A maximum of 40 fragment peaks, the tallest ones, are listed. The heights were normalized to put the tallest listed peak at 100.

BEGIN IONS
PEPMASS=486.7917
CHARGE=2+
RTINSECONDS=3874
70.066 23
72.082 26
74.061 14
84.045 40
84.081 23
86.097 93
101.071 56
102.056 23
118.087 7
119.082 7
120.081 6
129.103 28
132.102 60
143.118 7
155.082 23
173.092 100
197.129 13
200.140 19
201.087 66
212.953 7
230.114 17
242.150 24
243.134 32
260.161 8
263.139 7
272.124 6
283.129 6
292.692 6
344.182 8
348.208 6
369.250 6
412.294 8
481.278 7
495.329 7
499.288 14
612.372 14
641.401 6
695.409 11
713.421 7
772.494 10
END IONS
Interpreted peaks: 132.10 [y1], 260.16 [y2], 772.49 [y7], 201.09 [b2], 272.12 [b3], 499.29 [b5], 612.37 [b6], 713.42 [b7], 242.15 [y2-H2O], 243.13 [y2-NH3], 344.18 [y3-NH3], 481.28 [b5-H2O], 695.41 [b7-H2O], 348.21 [b7-H2O^2+], 173.09 [a2], 200.14 [internal AK], 230.11 [internal TQ], 412.29 [internal AKVL], 72.08 [immonium V], 74.06 [immonium T], 84.05 [immonium E-H2O], 84.08 [immonium K-NH3], 86.10 [immonium L/I], 101.07 [immonium Q], 102.06 [immonium E]
Rank 1: AEAKVLTQL, 99%
Modified residues: none | Elemental formula: C43H77N11O14 | Calculated monoisotopic mass: 971.5651 Da | Mass error: +3.8 ppm | Intensity explained: 81% | Backbone bonds with an ion: 6 of 8 | Taxon: Homo sapiens | Stretches of unproven order: A1-E2, K4-V5

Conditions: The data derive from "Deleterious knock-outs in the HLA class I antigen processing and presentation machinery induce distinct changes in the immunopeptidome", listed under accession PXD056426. Sample source (organism): Homo sapiens. Recorded for this sample: strain: HAP1; material: cultured cells; extract: HLA class I immunopeptides (W6/32 immunoprecipitation). The peptides were analyzed without enzymatic digestion. Instrument and fragmentation method: Q Exactive HF, HCD.